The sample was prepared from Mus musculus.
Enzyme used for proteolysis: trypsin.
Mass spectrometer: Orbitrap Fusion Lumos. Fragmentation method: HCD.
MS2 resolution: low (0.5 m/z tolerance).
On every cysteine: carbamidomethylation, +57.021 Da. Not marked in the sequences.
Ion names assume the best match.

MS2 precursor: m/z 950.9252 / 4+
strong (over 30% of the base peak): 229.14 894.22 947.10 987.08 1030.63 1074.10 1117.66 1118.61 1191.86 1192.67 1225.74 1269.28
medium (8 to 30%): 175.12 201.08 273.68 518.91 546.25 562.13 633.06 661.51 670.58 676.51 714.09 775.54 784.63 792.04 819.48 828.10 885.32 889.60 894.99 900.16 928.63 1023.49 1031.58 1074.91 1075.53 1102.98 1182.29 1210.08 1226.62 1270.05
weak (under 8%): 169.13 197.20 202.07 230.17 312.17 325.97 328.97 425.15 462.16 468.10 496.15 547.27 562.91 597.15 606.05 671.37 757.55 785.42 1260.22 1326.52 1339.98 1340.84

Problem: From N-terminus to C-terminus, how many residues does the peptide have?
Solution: Length: 35 residues.

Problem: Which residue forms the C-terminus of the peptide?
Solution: Arginine, i.e. R.

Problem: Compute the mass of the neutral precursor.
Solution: Applying (m/z − 1.00728) × 4 yields 3799.672 Da.

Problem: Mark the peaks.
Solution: 175.12: y1; 312.17: y2; 546.25: y4; 273.68: y4 2+; 1023.49: y8; 562.13: y9 2+; 792.04: y13 2+; 900.16: y15 2+; 987.08: y17 2+; 1030.63: y18 2+; 1074.10: y19 2+; 1117.66: y20 2+; 1182.29: y21 2+; 1225.74: y22 2+; 1269.28: y23 2+; 1191.86: y33 3+; 229.14: b2; 425.15: b4; 496.15: b5; 633.06: b12 2+; 676.51: b13 2+; 784.63: b15 2+; 828.10: b16 2+; 1339.98: b26 2+; 819.48: y6-H2O; 1260.22: y23-H2O 2+; 201.08: a2

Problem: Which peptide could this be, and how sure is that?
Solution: VEPVAHKDSTSLSSESSSSSSESEEDVGEYQPHHR
Probability: 0.99